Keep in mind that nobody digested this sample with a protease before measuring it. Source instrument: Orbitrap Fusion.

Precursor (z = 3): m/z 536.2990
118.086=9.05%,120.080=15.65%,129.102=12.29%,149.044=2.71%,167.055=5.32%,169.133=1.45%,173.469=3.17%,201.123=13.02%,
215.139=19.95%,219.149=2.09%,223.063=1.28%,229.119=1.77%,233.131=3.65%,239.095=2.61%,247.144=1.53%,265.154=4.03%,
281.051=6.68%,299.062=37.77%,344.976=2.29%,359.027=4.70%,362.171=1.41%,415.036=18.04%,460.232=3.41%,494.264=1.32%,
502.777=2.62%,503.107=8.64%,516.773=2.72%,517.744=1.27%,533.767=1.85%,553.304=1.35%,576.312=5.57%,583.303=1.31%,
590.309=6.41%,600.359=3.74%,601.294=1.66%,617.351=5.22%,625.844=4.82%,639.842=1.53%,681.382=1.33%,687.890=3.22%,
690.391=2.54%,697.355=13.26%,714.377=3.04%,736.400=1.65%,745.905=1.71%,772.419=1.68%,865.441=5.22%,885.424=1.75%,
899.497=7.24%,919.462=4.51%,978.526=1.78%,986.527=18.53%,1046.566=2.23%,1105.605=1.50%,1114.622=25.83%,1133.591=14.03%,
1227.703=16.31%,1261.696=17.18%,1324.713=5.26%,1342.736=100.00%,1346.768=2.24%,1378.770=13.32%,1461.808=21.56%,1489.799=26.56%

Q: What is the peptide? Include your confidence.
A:
#1 DIKSGKLSRELDFV - almost certain

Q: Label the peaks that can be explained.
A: y1 = 118.086 | y2 = 265.154 | y7 = 865.441 | y8 = 978.526 | y11^2 = 625.844 | y12 = 1378.770 | b2 = 229.119 | b10 = 1114.622 | b11 = 1227.703 | b12 = 1342.736 | b13 = 1489.799 | y2-H2O = 247.144 | y3-H2O = 362.171 | y12-NH3^2 = 681.382 | b12-H2O = 1324.713 | b13-H2O^2 = 736.400 | a2 = 201.123 | a13 = 1461.808 | imm(F) = 120.080

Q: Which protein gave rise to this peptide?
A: Nucleobindin-1 (NUCB1, Q02818), residues 79 to 92.